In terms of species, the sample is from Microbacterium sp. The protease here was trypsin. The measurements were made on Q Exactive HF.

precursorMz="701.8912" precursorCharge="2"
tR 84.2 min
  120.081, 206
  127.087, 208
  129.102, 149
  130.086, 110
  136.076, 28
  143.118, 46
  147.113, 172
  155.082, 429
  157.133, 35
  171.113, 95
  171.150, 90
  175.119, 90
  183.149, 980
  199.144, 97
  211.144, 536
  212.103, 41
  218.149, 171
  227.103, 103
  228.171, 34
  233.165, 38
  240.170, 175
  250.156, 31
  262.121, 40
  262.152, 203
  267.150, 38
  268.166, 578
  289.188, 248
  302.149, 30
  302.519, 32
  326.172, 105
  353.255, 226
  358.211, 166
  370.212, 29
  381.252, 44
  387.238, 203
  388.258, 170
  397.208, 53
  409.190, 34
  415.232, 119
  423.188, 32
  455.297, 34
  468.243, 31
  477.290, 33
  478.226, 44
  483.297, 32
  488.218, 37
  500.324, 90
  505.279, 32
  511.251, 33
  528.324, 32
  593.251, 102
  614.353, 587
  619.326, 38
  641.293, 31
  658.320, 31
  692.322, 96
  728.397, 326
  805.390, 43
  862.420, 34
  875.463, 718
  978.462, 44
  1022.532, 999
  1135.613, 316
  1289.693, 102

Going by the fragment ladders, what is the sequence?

The neutral mass is 1401.768 Da for the 2+ precursor at m/z 701.8912.

Take water plus a proton (19.018) as the start and read the y series from the C-terminus:
y1 147.113: +128.095 = K
y2 218.149: +71.036 = A
y3 289.188: +71.039 = A
y4 388.258: +99.070 = V
y6 614.353: +226.095 = tentatively E + P, order unknown
y7 728.397: +114.044 = N
y8 875.463: +147.066 = F
y9 1022.532: +147.069 = F
y10 1135.613: +113.081 = L/I
y12 1289.693: +154.080 = tentatively G + P, order unknown
MH+ minus the last y ion: 113.08 = L/I

b ions, from the N-terminus, starting at a proton (1.007):
b2 171.113: +170.106 = tentatively A + V, or G + L/I, order unknown
b3 268.166: +97.053 = P
b4 381.252: +113.086 = L/I
b5 528.324: +147.072 = F

The complement of y 1289.693 lies 57.02 from b 171.113: G

Putting the steps together: LGPLFFN[226.095]VAAK. This is not a full sequence. L stands for leucine or isoleucine, which have the same mass.

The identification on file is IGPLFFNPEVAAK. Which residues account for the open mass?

- PE: calculated 226.095, observed 226.095
The peptide's calculated mass is 1401.766 Da.

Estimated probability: 99%
Assignments:
m/z 147.113: y1 +K
m/z 218.149: y2 +A
m/z 289.188: y3 +A
m/z 388.258: y4 +V
m/z 614.353: y6 +PE
m/z 728.397: y7 +N
m/z 875.463: y8 +F
m/z 1022.532: y9 +F
m/z 1135.613: y10 +L
m/z 1289.693: y12 +GP
m/z 171.113: b2 +IG
m/z 268.166: b3 +P
m/z 381.252: b4 +L
m/z 528.324: b5 +F
m/z 129.102: y1-H2O
m/z 130.086: y1-NH3
m/z 250.156: b3-H2O
m/z 143.118: a2
m/z 240.170: a3
m/z 353.255: a4
m/z 500.324: a5
m/z 127.087: int(GP-CO)
m/z 155.082: int(GP)
m/z 183.149: int(PL-CO)
m/z 211.144: int(PL)
m/z 212.103: int(NP)
m/z 227.103: int(PE)
m/z 262.121: int(FN)
m/z 326.172: int(PEV)
m/z 358.211: int(PLF)
m/z 397.208: int(PEVA)
m/z 409.190: int(FFN)
m/z 415.232: int(GPLF)
m/z 468.243: int(PEVAA)
m/z 488.218: int(FNPE)
m/z 505.279: int(PLFF)
m/z 619.326: int(PLFFN)
m/z 120.081: F immonium